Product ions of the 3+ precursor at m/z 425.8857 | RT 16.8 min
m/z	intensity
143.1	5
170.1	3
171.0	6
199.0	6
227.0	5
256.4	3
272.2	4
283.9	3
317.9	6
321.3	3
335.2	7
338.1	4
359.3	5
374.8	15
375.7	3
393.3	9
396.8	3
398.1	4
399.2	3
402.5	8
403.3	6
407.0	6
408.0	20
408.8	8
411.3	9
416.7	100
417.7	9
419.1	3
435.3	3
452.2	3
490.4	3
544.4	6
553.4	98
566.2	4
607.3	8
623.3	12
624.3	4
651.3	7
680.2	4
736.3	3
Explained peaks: y2 +PR at 272.2 | y3 +Y at 435.3 | y5 +GD at 607.3 | y6 +E at 736.3 | y9^2 +NRV at 553.4 | b2 +AV at 171.0 | b6^2 at 335.2
Ranked matches:
1. AVNRVEGDYPR | very high
Modifications: none
Elemental formula: C54H86N18O18
Precursor mass error: -1.2 ppm
Share of listed intensity explained: 31%
Backbone bonds with an ion: 5 of 10

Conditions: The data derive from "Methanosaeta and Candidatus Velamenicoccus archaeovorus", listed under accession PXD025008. Recorded for this sample: run type: fraction series; organism: Methanosaeta and Candidatus Velamenicoccus archaeovorus (enrichment culture); material: cells; medium: methanogenic medium with limonene as carbon source; extract: 10 000 S pellet (10kS cells); fraction: gel slice 02. The peptides come from proteins digested with trypsin. Run on LTQ Orbitrap Velos, fragmented with CID. MS2 resolution: low (0.5 m/z tolerance).